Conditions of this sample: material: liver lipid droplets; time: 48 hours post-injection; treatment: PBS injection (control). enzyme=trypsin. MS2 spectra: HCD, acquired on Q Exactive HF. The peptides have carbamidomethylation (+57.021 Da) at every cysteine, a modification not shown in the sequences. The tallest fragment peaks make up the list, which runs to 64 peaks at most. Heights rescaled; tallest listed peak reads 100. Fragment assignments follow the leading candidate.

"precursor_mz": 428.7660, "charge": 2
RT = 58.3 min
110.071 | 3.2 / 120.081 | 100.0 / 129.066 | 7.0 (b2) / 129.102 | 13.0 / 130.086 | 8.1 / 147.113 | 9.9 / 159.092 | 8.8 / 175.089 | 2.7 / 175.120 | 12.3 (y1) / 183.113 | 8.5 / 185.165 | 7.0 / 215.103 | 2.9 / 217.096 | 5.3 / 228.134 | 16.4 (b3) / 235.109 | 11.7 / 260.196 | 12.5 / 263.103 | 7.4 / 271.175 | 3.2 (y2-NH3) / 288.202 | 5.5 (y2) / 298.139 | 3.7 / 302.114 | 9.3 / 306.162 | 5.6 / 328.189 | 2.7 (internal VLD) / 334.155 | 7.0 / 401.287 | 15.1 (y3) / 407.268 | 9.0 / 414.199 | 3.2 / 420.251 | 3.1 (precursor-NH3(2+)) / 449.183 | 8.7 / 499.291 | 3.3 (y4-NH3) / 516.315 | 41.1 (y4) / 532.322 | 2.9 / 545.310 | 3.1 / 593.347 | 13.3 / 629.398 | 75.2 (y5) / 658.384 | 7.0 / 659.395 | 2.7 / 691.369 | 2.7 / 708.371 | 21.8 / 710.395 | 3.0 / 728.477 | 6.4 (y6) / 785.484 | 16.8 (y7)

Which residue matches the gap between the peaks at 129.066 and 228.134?
Gap: 99.068 | Match: valine (V) | Residue mass: 99.068

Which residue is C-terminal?
R = arginine.

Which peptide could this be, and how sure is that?
* AGVLDLLR 0.99